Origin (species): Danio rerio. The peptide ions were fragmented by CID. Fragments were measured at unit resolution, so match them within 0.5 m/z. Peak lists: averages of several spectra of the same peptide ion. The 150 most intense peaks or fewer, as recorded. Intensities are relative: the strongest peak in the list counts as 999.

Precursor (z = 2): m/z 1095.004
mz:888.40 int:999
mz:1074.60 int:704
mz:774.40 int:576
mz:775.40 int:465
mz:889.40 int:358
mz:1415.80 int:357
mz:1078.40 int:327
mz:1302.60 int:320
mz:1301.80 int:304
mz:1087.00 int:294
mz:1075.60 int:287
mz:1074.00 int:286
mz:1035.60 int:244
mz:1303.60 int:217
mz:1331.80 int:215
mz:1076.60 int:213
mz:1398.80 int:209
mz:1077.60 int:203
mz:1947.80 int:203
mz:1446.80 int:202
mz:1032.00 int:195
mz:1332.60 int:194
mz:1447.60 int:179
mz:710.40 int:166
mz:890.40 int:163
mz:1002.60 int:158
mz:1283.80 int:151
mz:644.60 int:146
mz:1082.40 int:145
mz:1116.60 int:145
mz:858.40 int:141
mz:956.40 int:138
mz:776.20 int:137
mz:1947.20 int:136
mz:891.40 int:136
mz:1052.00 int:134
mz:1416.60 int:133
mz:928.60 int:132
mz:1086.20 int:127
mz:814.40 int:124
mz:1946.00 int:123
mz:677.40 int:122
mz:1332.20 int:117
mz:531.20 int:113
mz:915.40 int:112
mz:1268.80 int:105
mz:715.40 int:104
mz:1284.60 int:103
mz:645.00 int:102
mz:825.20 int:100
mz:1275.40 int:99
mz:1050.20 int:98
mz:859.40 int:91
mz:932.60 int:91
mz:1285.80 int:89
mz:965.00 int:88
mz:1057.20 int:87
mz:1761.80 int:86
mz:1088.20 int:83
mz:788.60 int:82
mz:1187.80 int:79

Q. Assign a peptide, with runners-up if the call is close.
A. C[+57.0215]VGIAEIDGSIWNPNGM[+15.9949]DPK
Conf.: 99%

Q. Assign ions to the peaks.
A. [(677.40, "y(6)"), (774.40, "y(7)"), (858.40, "b(8)"), (859.40, "b(8) 13C"), (888.40, "y(8)"), (889.40, "y(8) 13C"), (915.40, "b(9)"), (1002.60, "b(10)"), (1074.60, "y(9)"), (1075.60, "y(9) 13C"), (1086.20, "parent-H2O++"), (1187.80, "y(10)"), (1283.80, "b(12)-H2O"), (1301.80, "b(12)"), (1331.80, "y(12)"), (1398.80, "b(13)-NH3"), (1415.80, "b(13)"), (1446.80, "y(13)"), (1946.00, "b(18)"), (1947.20, "b(18) 13C")]

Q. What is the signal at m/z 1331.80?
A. The annotation at m/z 1331.80 is y(12), which stands for the last 12 residues (GSIWNPNGMDPK), charge 1+.

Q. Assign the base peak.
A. m/z 888.40 is assigned as y(8), that is, the last 8 residues (NPNGMDPK), charge 1+.

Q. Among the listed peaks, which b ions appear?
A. b8, b9, b10, b12, b13 and b18.